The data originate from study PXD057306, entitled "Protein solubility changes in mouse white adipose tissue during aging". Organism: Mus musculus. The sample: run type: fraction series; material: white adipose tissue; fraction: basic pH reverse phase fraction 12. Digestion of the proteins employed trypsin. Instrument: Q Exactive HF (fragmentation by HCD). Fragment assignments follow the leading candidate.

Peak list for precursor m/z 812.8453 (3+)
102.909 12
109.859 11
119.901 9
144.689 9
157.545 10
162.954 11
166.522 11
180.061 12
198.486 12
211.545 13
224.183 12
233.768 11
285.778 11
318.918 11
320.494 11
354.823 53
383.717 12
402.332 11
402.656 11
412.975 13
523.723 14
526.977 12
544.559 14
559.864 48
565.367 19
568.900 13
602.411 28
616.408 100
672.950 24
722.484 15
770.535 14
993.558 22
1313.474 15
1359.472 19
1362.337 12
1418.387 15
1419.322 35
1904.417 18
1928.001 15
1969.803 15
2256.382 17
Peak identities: b5(2+) = 559.864 | y2 = 565.367 | b6(2+) = 616.408 | b7(2+) = 672.950 | b8(2+) = 722.484 | y6 = 993.558
Proposed peptides:
1) [+304.2071]-K[+304.2071]NPLGLIVALDENK[+304.2071]: good, 90%
Modifications: a TMTpro tag on the N-terminus, a TMTpro tag on K1 and a TMTpro tag on K14
Elemental formula: C92[13C]21H193N21[15N]6O30
Monoisotopic mass: 2435.4933 Da
Precursor error: +8.5 ppm
Intensity explained: 31%
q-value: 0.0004
From protein: Sucrase-isomaltase, intestinal (Mgam, A0A571BF69)
Location: 809-822
Protein's organism: Mus musculus
Residues whose order the peaks leave open: K1-G5, A9-E12, N13-K14